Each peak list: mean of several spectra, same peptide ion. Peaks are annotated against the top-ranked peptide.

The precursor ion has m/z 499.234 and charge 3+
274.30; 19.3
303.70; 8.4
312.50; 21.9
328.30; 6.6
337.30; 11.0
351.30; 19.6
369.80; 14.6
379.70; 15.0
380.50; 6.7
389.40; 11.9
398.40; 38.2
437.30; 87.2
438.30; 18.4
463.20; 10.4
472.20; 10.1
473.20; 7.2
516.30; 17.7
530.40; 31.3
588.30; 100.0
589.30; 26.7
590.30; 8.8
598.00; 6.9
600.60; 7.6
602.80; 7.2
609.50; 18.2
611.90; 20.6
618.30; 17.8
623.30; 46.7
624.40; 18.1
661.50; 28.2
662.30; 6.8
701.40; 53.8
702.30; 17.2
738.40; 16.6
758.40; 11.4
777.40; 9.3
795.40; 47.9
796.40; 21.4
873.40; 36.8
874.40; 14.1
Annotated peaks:
274.30  y2 +VR
437.30  y3 +Y
623.30  y4 +W
312.50  y4++
738.40  y5 +D
369.80  y5++
795.40  y6 +G
398.40  y6++
618.30  y10++
588.30  b5
701.40  b6 +I
351.30  b6++
758.40  b7 +G
379.70  b7++
873.40  b8 +D
530.40  b9++ +W
611.90  b10++ +Y
661.50  b11++ +V
777.40  y6-H2O
389.40  y6-H2O++
609.50  y10-H2O++
602.80  b10-H2O++
438.30  y3 isotope
589.30  b5 isotope
624.40  y4 isotope
702.30  b6 isotope
796.40  y6 isotope
874.40  b8 isotope
Proposed sequence: M[+15.9949]LPDDIGDWYVR
Confidence in the match: 0.99
Mods: oxidation on M1
Chemical formula: C67H98N16O21S
Calculated monoisotopic mass: 1494.6813 Da
Explained intensity: 88%
Backbone bonds with an ion: 8 of 11
Protein's organism: Escherichia coli
Residues whose order the peaks leave open: M1-L2, P3-D5

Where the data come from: The analysed material came from Escherichia coli. The fragments were produced by CID. Fragment tolerance: 0.5 m/z.